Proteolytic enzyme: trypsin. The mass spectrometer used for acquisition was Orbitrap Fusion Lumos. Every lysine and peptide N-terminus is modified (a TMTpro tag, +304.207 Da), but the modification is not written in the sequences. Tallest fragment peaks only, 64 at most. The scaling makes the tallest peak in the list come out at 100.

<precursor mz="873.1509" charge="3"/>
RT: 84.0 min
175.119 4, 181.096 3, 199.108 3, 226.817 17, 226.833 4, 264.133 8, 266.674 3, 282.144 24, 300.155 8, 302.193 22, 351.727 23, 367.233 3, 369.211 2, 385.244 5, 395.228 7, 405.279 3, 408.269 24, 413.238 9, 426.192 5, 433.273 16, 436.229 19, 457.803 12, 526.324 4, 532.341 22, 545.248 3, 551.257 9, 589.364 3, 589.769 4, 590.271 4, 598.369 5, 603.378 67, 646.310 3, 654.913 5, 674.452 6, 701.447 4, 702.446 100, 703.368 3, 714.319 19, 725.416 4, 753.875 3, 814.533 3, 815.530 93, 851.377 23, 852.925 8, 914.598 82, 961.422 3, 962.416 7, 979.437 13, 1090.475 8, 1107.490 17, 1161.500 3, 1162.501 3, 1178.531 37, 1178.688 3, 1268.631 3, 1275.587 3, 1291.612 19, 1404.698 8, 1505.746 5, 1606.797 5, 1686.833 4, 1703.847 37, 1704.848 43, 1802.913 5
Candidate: QVAVLVPTTLLAQQHYDNFR, probability 0.99
Mods: only the fixed ones
Chemical formula: C113[13C]7H190N30[15N]2O33
Theoretical neutral mass: 2616.4349 Da
Observed mass: 2616.431 Da
Residues whose order the peaks leave open: N18-F19
Ions assigned:
175.119 4 (y1), 181.096 3 (internal PT-H2O), 199.108 3 (internal PT), 226.817 17 (?), 226.833 4 (?), 264.133 8 (?), 266.674 3 (?), 282.144 24 (internal PTT-H2O), 300.155 8 (internal PTT), 302.193 22 (?), 351.727 23 (?), 367.233 3 (?), 369.211 2 (?), 385.244 5 (?), 395.228 7 (?), 405.279 3 (a1), 408.269 24 (?), 413.238 9 (internal PTTL), 426.192 5 (y6++), 433.273 16 (b1), 436.229 19 (y3), 457.803 12 (?), 526.324 4 (internal PTTLL), 532.341 22 (b2), 545.248 3 (y8-H2O++), 551.257 9 (y4), 589.364 3 (?), 589.769 4 (y9++), 590.271 4 (y9++ isotope), 598.369 5 (?), 603.378 67 (b3), 646.310 3 (y10++), 654.913 5 (?), 674.452 6 (a4), 701.447 4 (?), 702.446 100 (b4), 703.368 3 (?), 714.319 19 (y5), 725.416 4 (?), 753.875 3 (?), 814.533 3 (?), 815.530 93 (b5), 851.377 23 (y6), 852.925 8 (?), 914.598 82 (b6), 961.422 3 (y7-H2O), 962.416 7 (y7-NH3), 979.437 13 (y7), 1090.475 8 (y8-NH3), 1107.490 17 (y8), 1161.500 3 (y9-NH3), 1162.501 3 (y9-NH3 isotope), 1178.531 37 (y9), 1178.688 3 (?), 1268.631 3 (?), 1275.587 3 (?), 1291.612 19 (y10), 1404.698 8 (y11), 1505.746 5 (y12), 1606.797 5 (y13), 1686.833 4 (y14-NH3), 1703.847 37 (y14), 1704.848 43 (y14 isotope), 1802.913 5 (y15)